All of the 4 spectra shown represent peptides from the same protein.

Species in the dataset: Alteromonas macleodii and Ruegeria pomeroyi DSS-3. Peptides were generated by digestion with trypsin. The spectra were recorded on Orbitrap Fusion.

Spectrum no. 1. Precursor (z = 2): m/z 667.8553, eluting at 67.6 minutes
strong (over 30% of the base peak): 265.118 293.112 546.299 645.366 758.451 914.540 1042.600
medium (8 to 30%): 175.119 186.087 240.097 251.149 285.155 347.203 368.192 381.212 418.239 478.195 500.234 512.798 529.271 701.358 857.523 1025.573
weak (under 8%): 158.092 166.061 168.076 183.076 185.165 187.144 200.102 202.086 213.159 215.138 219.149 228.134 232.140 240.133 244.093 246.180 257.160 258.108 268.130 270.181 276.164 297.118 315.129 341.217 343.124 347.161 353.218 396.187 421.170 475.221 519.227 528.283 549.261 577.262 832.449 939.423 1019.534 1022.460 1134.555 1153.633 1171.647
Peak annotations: 175.119 [y1]; 276.164 [y2]; 347.203 [y3]; 418.239 [y4]; 546.299 [y5]; 645.366 [y6]; 758.451 [y7]; 857.523 [y8]; 914.540 [y9]; 1042.600 [y10]; 1171.647 [y11]; 293.112 [b2]; 421.170 [b3]; 478.195 [b4]; 577.262 [b5]; 158.092 [y1-NH3]; 528.283 [y5-H2O]; 529.271 [y5-NH3]; 1025.573 [y10-NH3]; 512.798 [y10-H2O^2+]; 1153.633 [y11-H2O]; 265.118 [a2]; 185.165 [int(VL-CO)]; 186.087 [int(QG)]; 200.102 [int(QA)]; 213.159 [int(VL)]; 228.134 [int(VQ)]; 240.097 [int(EQ-H2O)]; 258.108 [int(EQ)]; 270.181 [int(GVL)]; 285.155 [int(QGV)]; 297.118 [int(EQG-H2O)]; 315.129 [int(EQG)]; 341.217 [int(LVQ)]
ID: YEQGVLVQAATR (confident, 99%)

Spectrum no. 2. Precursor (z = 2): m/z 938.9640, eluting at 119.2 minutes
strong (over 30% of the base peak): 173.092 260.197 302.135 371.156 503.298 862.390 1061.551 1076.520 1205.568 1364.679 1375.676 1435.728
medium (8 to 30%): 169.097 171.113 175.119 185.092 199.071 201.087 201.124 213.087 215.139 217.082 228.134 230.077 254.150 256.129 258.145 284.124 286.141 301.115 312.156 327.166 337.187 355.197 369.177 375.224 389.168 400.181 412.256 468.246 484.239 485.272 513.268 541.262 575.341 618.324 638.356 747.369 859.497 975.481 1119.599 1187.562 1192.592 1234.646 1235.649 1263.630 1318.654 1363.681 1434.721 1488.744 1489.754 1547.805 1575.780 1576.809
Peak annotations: 260.197 [y2]; 503.298 [y4]; 618.324 [y5]; 747.369 [y6]; 862.390 [y7]; 975.481 [y8]; 1076.520 [y9]; 1205.568 [y10]; 1318.654 [y11]; 1375.676 [y12]; 1575.780 [y14]; 173.092 [b2]; 302.135 [b3]; 389.168 [b4]; 1187.562 [y10-H2O]; 284.124 [b3-H2O]; 371.156 [b4-H2O]; 484.239 [b5-H2O]; 541.262 [b6-H2O]; 171.113 [int(LG)]; 199.071 [int(ES-H2O)]; 201.087 [int(AE)]; 201.124 [int(SL)]; 215.139 [int(TL)]; 217.082 [int(ES)]; 258.145 [int(SLG)]
ID: TAESLGIETLDEDGWLK (confident, 99%)

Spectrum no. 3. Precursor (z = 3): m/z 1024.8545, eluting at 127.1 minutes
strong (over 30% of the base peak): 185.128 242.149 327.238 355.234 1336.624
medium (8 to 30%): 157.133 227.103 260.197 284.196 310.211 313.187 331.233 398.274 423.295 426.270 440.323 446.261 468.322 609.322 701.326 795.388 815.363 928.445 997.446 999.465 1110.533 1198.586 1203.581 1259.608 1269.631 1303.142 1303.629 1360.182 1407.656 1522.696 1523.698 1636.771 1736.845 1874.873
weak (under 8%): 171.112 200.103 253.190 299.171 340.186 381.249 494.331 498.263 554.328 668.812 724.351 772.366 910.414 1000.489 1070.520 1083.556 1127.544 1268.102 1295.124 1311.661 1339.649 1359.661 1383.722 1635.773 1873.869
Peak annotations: 260.197 [y2]; 331.233 [y3]; 446.261 [y4]; 609.322 [y5]; 724.351 [y6]; 795.388 [y7]; 910.414 [y8]; 997.446 [y9]; 1110.533 [y10]; 1336.624 [y12]; 668.812 [y12^2+]; 1407.656 [y13]; 1522.696 [y14]; 1635.773 [y15]; 1873.869 [y17]; 1203.581 [y22^2+]; 1359.661 [y25^2+]; 185.128 [b2]; 242.149 [b3]; 355.234 [b4]; 468.322 [b5]; 928.445 [y17-H2O^2+]; 157.133 [a2]; 327.238 [a4]; 440.323 [a5]; 171.112 [int(GL)]; 200.103 [int(AQ)]; 227.103 [int(PE)]; 284.196 [int(GLL)]; 299.171 [int(ANL)]; 313.187 [int(LAQ)]; 340.186 [int(PEI)]; 426.270 [int(LLAQ)]; 1523.698 [y14 13C]; 1636.771 [y15 13C]; 1874.873 [y17 13C]
ID: LAGLLAQANLAYHTLDAPEISDADYDALK (confident, 99%)

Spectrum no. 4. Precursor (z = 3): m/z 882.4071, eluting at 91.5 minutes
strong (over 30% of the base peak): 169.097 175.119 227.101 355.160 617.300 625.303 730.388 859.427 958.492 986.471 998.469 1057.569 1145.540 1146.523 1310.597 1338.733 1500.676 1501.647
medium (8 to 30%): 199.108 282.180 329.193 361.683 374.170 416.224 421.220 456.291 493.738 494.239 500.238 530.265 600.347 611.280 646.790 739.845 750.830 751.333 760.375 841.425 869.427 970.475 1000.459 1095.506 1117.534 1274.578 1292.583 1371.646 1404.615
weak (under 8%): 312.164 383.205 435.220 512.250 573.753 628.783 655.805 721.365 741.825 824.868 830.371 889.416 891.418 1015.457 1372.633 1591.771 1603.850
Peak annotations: 175.119 [y1]; 456.291 [y4]; 600.347 [y6]; 760.375 [y7]; 889.416 [y8]; 986.471 [y9]; 493.738 [y9^2+]; 1146.523 [y10]; 573.753 [y10^2+]; 1274.578 [y11]; 1500.676 [y13]; 750.830 [y13^2+]; 383.205 [b3]; 625.303 [b6]; 361.683 [b7^2+]; 869.427 [b8]; 435.220 [b8^2+]; 998.469 [b9]; 1145.540 [b10]; 1371.646 [b12]; 830.371 [b14^2+]; 628.783 [y11-H2O^2+]; 494.239 [b5-NH3]; 741.825 [b13-NH3^2+]; 970.475 [a9]; 169.097 [int(PA)]; 199.108 [int(PE-CO)]; 227.101 [int(PE)]; 282.180 [int(PAI)]; 355.160 [int(PEQ)]; 374.170 [int(PFE)]; 751.333 [y13^2+ 13C]
ID: RPEGANPFEFPEQC(cam)PEC(cam)GSPAIR (fairly confident, 90%)

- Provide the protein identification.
  DNA ligase (ligA, Q5LST6, Ruegeria pomeroyi).

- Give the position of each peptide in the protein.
  LAGLLAQANLAYHTLDAPEISDADYDALK (13-41), YEQGVLVQAATR (129-140), RPEGANPFEFPEQCPECGSPAIR (407-429), TAESLGIETLDEDGWLK (718-734).

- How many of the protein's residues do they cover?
  81 of 739 residues covered (11%).